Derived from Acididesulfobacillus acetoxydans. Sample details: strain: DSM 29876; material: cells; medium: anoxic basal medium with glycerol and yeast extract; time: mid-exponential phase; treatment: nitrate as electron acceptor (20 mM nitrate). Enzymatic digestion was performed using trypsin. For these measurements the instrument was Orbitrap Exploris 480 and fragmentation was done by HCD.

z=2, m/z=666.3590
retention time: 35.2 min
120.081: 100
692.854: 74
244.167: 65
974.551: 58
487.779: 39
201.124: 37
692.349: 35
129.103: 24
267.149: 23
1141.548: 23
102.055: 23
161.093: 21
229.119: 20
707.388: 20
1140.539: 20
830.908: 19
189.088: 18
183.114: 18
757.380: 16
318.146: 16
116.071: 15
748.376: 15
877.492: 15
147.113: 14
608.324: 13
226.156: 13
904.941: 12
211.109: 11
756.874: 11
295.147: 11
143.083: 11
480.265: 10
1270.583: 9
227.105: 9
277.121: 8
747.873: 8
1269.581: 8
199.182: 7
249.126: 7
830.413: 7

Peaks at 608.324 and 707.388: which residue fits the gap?
Gap of 99.064 observed, consistent with residue mass 99.068 for valine (V).

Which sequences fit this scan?
EVEPGLVQWFK
Confidence: very high, 99%

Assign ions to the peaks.
120.081 -> imm F | 974.551 -> y8+ | 487.779 -> y8++ | 201.124 -> a2+ | 129.103 -> y1-H2O+ | 102.055 -> a1+ | 229.119 -> b2+ | 707.388 -> y5+ | 877.492 -> y7+ | 147.113 -> y1+ | 608.324 -> y4+ | 211.109 -> b2-H2O+ | 480.265 -> y3+ | 227.105 -> internal EP

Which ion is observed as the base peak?
The signal at m/z 120.081 corresponds to imm F, namely the immonium ion of phenylalanine.

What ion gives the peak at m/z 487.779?
The signal at m/z 487.779 corresponds to y8++, namely the last 8 residues (PGLVQWFK), charge 2+.

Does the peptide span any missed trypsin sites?
Zero.

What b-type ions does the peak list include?
b2.